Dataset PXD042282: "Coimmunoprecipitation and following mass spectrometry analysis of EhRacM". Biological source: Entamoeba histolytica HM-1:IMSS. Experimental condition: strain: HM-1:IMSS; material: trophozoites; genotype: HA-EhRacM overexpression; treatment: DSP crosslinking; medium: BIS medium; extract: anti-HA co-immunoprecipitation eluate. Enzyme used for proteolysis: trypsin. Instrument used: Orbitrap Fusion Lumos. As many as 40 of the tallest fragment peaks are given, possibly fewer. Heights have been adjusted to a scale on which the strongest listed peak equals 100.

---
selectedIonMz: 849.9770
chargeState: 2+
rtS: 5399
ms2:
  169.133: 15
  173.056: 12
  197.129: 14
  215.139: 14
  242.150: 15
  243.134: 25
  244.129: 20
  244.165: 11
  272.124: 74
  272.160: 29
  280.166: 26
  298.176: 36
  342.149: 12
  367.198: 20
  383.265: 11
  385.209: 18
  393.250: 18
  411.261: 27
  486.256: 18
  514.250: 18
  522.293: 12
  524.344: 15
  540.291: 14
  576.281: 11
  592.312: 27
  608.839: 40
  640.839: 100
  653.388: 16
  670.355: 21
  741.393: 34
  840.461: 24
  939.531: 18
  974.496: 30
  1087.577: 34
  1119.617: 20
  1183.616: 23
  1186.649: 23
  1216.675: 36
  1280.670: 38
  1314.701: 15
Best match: TGIIQVIGDIIATC[+57.0215]PK
Certainty: strong, 90%
Alternatives: none
PTMs: carbamidomethylation on C14 | Chemical formula: C75H131N19O23S | Intensity explained: 16% | Order not shown by the fragments: T1-I3, G8-I11, A12-C14, P15-K16
Matched peaks:
- y2, 244.165
- y5, 576.281
- y9, 974.496
- y10, 1087.577
- y11, 1186.649
- y12, 1314.701
- b3, 272.160
Likely co-fragmented peptide: DGVLEPVTIIETPPM[+15.9949]VVAGFVGYK, 3+, precursor 849.79. Ions: b2 173.056, b3 272.124, y3 367.198, b4 385.209, b5 514.250, y6 670.355, y7 741.393, y8 840.461, y9 939.531, y11 1183.616, y12 1280.670